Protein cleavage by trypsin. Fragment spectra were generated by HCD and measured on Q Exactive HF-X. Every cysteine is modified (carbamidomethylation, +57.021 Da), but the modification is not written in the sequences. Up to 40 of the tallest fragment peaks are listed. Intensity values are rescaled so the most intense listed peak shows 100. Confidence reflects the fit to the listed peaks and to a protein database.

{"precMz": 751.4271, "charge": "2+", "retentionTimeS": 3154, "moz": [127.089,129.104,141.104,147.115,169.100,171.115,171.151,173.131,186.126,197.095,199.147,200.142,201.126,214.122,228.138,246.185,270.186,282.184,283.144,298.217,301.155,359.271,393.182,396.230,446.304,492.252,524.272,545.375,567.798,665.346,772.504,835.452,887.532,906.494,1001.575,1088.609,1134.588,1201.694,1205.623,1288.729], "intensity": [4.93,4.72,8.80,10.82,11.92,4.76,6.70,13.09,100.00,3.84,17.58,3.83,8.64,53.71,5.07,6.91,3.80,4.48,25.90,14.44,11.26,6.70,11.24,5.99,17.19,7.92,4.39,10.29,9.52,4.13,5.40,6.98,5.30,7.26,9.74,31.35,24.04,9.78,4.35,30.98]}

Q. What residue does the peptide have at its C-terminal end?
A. Lysine, symbol K.

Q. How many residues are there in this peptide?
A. Number of residues: 14.

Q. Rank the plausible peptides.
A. NVSLSNDNIVSLVK - 0.99

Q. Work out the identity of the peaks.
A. {"129.104": "y1-H2O", "147.115": "y1", "173.131": "int. SL-CO", "186.126": "a2", "197.095": "b2-NH3", "200.142": "int. NI-CO", "201.126": "int. SL", "214.122": "b2", "228.138": "int. NI", "246.185": "y2", "283.144": "b3-H2O", "301.155": "b3", "359.271": "y3", "396.230": "b4-H2O", "446.304": "y4", "545.375": "y5", "772.504": "y7", "887.532": "y8", "1001.575": "y9", "1088.609": "y10", "1201.694": "y11", "1288.729": "y12"}

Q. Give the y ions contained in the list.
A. y1, y2, y3, y4, y5, y7, y8, y9, y10, y11 and y12.

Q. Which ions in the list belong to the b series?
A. b2 and b3.